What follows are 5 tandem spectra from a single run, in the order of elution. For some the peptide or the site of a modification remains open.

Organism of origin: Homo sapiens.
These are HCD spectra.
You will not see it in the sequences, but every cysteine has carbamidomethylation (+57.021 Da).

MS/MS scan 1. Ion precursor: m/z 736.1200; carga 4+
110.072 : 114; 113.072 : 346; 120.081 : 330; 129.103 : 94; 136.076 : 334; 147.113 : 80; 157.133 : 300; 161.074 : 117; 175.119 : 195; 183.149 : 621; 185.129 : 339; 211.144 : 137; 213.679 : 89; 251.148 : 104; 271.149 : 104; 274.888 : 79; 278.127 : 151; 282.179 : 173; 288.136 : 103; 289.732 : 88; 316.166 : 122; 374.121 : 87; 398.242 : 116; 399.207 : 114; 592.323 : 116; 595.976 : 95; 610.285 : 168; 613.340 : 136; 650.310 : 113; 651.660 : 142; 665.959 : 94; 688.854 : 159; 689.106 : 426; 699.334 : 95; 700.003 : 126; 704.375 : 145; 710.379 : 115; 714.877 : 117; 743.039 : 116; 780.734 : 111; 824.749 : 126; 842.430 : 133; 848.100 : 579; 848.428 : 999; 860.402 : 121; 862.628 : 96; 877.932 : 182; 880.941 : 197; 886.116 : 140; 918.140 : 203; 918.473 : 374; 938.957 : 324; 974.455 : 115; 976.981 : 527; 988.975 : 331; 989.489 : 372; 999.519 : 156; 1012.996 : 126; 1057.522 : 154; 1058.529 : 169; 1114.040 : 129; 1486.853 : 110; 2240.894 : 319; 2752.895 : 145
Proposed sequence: [Acetyl]-MPIAM[Oxidation]LLHTDGAHERPGGDATVTISHR
Probability: 70%
Other candidates: [Acetyl]-M[Oxidation]PIAMLLHTDGAHERPGGDATVTISHR (confidence 20%)
The site of the modification is ambiguous.
Peak identities for the first candidate: 175.12 -> y1, 399.21 -> y3, 613.34 -> y5, 999.52 -> y9, 880.94 -> y17(2+), 988.98 -> y19(2+), 1057.52 -> y20(2+), 1114.04 -> y21(2+), 743.04 -> y21(3+), 780.73 -> y22(3+), 848.43 -> b24(3+), 282.18 -> PIA internal, 110.07 -> imm H

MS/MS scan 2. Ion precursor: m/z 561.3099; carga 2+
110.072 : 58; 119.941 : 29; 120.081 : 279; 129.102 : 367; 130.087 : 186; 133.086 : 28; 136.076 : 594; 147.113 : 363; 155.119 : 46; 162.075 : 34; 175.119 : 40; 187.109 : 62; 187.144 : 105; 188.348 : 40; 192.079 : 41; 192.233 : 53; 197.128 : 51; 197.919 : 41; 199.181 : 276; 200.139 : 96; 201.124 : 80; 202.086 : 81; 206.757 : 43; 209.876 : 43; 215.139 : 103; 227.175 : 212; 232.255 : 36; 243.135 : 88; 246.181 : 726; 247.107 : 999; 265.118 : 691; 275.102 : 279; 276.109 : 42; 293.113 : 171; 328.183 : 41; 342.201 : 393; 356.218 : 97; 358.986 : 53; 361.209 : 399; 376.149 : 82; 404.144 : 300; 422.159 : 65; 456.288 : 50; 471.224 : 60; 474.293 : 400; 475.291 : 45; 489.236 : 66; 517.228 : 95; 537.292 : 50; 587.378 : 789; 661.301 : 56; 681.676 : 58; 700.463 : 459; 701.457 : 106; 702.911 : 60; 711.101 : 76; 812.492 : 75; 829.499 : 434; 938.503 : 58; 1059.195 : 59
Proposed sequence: EYEILLDVK
Probability: 99%
Other candidates: none
PTMs: none
Formula: C52H84N10O17
Mass error: +3.3 ppm
Share of listed intensity explained: 69%
Backbone bonds with an ion: 7 of 8
Peak identities: 147.11 -> y1, 246.18 -> y2, 361.21 -> y3, 474.29 -> y4, 587.38 -> y5, 700.46 -> y6, 829.50 -> y7, 293.11 -> b2, 422.16 -> b3, 129.10 -> y1-18, 130.09 -> y1-17, 275.10 -> b2-18, 404.14 -> b3-18, 517.23 -> b4-18, 265.12 -> a2, 199.18 -> IL-28 internal, 215.14 -> EI-28 internal, 227.18 -> IL internal, 243.14 -> EI internal, 342.20 -> LLD internal, 356.22 -> EIL internal, 136.08 -> imm Y

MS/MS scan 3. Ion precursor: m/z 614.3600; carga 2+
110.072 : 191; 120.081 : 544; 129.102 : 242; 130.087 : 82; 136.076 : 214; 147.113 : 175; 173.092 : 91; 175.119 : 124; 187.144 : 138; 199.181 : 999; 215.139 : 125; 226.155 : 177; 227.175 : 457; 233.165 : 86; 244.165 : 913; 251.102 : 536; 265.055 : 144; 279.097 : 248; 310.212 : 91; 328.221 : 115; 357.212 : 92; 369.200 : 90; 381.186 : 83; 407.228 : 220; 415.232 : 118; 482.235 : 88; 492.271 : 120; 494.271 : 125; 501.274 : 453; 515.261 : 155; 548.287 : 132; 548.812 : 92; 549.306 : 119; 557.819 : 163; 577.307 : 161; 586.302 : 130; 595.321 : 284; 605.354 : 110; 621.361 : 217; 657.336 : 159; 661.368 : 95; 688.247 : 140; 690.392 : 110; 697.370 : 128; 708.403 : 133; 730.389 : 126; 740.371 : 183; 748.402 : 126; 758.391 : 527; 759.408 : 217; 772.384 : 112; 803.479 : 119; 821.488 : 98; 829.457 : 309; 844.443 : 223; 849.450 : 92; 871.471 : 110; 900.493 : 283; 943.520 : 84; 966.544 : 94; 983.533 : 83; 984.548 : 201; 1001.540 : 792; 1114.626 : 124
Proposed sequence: ILTAAHTLYPK
Probability: 80%
Other candidates: ILTAAHTIYPK (confidence 15%)
Leucine and isoleucine cannot be told apart here.
Peak identities for the first candidate: 147.11 -> y1, 244.17 -> y2, 407.23 -> y3, 621.36 -> y5, 829.46 -> y7, 415.23 -> y7(2+), 900.49 -> y8, 1001.54 -> y9, 501.27 -> y9(2+), 1114.63 -> y10, 557.82 -> y10(2+), 227.18 -> b2, 328.22 -> b3, 708.40 -> b7, 821.49 -> b8, 984.55 -> b9, 129.10 -> y1-18, 130.09 -> y1-17, 226.16 -> y2-18, 983.53 -> y9-18, 492.27 -> y9-18(2+), 548.81 -> y10-18(2+), 549.31 -> y10-17(2+), 310.21 -> b3-18, 690.39 -> b7-18, 803.48 -> b8-18, 966.54 -> b9-18, 199.18 -> a2, 605.35 -> precursor-18(2+), 173.09 -> TA internal, 187.14 -> LT-28 internal, 215.14 -> LT internal, 357.21 -> LTAA internal, 381.19 -> TAAH internal, 515.26 -> HTLY internal, 110.07 -> imm H, 136.08 -> imm Y

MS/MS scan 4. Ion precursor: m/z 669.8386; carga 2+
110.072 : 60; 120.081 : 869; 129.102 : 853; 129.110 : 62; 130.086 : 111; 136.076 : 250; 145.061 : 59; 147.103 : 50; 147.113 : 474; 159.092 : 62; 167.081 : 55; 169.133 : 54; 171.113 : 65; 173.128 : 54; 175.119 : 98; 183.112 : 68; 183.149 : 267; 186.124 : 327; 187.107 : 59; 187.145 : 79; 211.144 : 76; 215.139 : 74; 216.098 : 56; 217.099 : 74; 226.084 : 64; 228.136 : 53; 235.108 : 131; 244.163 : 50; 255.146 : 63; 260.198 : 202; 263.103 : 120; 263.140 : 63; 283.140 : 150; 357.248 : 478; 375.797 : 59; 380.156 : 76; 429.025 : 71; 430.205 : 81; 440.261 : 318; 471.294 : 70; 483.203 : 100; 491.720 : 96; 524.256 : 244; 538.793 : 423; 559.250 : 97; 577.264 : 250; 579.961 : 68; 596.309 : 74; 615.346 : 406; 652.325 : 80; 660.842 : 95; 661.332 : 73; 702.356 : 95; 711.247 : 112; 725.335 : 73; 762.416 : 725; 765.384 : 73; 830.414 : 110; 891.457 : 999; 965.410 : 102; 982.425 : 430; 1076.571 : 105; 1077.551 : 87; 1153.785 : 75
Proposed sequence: FDGKEFSGNPIK
Probability: 99%
Other candidates: none
PTMs: none
Formula: C61H91N15O19
Mass error: +0.8 ppm
Share of listed intensity explained: 72%
Backbone bonds with an ion: 9 of 11
Peak identities: 147.11 -> y1, 260.20 -> y2, 357.25 -> y3, 471.29 -> y4, 615.35 -> y6, 762.42 -> y7, 891.46 -> y8, 1076.57 -> y10, 538.79 -> y10(2+), 596.31 -> y11(2+), 263.10 -> b2, 577.26 -> b5, 982.43 -> b9, 491.72 -> b9(2+), 129.10 -> y1-18, 130.09 -> y1-17, 430.21 -> b4-18, 559.25 -> b5-18, 965.41 -> b9-17, 483.20 -> b9-17(2+), 235.11 -> a2, 660.84 -> precursor-18(2+), 661.33 -> precursor-17(2+), 145.06 -> SG internal, 183.15 -> PI-28 internal, 186.12 -> GK internal, 211.14 -> PI internal, 120.08 -> imm F

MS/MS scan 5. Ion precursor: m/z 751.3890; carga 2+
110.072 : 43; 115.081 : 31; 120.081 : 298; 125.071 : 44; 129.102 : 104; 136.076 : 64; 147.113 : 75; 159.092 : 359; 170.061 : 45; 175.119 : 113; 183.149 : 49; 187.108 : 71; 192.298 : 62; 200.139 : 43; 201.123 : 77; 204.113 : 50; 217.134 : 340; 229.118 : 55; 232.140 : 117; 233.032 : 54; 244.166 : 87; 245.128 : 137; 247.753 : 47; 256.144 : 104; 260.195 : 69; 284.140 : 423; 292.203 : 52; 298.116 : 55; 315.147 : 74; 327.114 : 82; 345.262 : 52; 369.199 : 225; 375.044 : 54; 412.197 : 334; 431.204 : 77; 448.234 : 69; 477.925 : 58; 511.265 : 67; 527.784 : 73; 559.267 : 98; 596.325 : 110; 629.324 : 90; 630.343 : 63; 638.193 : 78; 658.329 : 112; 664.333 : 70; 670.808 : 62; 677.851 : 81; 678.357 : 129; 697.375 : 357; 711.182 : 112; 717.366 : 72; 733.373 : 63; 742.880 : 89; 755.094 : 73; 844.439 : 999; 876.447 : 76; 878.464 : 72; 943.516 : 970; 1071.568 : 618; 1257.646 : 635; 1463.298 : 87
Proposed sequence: FPWQVFTNIHGR
Probability: 99%
Other candidates: none
PTMs: none
Formula: C72H100N20O16
Mass error: +0.6 ppm
Share of listed intensity explained: 76%
Backbone bonds with an ion: 10 of 11
Peak identities: 175.12 -> y1, 232.14 -> y2, 369.20 -> y3, 596.33 -> y5, 697.38 -> y6, 844.44 -> y7, 943.52 -> y8, 1071.57 -> y9, 1257.65 -> y10, 629.32 -> y10(2+), 677.85 -> y11(2+), 245.13 -> b2, 431.20 -> b3, 559.27 -> b4, 658.33 -> b5, 664.33 -> b11(2+), 217.13 -> a2, 630.34 -> a5, 742.88 -> precursor-17(2+), 256.14 -> PW-28 internal, 284.14 -> PW internal, 315.15 -> WQ internal, 412.20 -> PWQ internal, 511.27 -> PWQV internal, 110.07 -> imm H, 120.08 -> imm F, 159.09 -> imm W, 678.36 -> y11(2+) iso1